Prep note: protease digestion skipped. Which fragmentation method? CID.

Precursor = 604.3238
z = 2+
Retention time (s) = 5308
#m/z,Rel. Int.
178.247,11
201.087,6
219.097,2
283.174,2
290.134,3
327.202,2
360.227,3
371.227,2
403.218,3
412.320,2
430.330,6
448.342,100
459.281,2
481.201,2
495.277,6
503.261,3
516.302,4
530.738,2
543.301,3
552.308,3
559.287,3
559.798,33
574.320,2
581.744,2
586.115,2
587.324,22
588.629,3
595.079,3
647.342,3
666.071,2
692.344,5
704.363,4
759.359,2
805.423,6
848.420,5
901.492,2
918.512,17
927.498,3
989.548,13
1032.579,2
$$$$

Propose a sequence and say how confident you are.
FLVSNMLLAEA, probability 0.99

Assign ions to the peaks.
y_2-H2O = 201.087 | y_2 = 219.097 | y_3 = 290.134 | b_3 = 360.227 | y_4 = 403.218 | y_5 = 516.302 | y_6 = 647.342 | b_6 = 692.344 | b_7 = 805.423 | y_8 = 848.420 | b_8-NH3 = 901.492 | b_8 = 918.512 | b_9 = 989.548

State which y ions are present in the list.
y2, y3, y4, y5, y6 and y8.

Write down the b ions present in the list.
b3, b6, b7, b8 and b9.